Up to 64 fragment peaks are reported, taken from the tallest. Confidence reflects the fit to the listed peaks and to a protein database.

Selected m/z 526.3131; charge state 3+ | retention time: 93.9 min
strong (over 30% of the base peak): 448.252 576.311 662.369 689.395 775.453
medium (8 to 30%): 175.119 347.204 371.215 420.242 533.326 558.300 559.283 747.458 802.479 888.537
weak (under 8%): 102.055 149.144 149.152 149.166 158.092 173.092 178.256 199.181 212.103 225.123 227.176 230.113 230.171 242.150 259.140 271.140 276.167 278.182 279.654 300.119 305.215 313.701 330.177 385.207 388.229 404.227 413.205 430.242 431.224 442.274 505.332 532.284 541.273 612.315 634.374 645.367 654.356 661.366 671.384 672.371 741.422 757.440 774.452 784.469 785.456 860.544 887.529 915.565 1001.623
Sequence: [TMTpro]-DLELLIQTATR
Reliability: confident, 99%
Calculated mass: 1575.9157 Da | Matched intensity: 90% | Bonds covered: 10 of 10 | Source protein: Nucleobindin-1 (Nucb1, Q02819) | Position in protein: 152-162 | Species: Mus musculus | Measured neutral mass: 1575.917 Da | Residues whose order the peaks leave open: none
Peak labels:
* 175.119 = y_1
* 276.167 = y_2
* 347.204 = y_3
* 448.252 = y_4
* 576.311 = y_5
* 689.395 = y_6
* 802.479 = y_7
* 915.565 = y_8
* 420.242 = b_1
* 533.326 = b_2
* 662.369 = b_3
* 775.453 = b_4
* 888.537 = b_5
* 1001.623 = b_6
* 158.092 = y_1-NH3
* 259.140 = y_2-NH3
* 330.177 = y_3-NH3
* 430.242 = y_4-H2O
* 431.224 = y_4-NH3
* 558.300 = y_5-H2O
* 559.283 = y_5-NH3
* 279.654 = y_5-H2O 2+
* 671.384 = y_6-H2O
* 672.371 = y_6-NH3
* 784.469 = y_7-H2O
* 785.456 = y_7-NH3
* 757.440 = b_4-H2O
* 505.332 = a_2
* 634.374 = a_3
* 747.458 = a_4
* 860.544 = a_5
* 173.092 = internal TA
* 199.181 = internal LL-CO
* 212.103 = internal QT-H2O
* 227.176 = internal LL
* 230.113 = internal QT
* 242.150 = internal IQ
* 102.055 = Imm-E
* 305.215 = tag ion

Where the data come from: Origin (species): Mus musculus. Sample conditions: material: heart. The digest was prepared with trypsin. The spectra come from Orbitrap Fusion Lumos, and fragmentation was by HCD.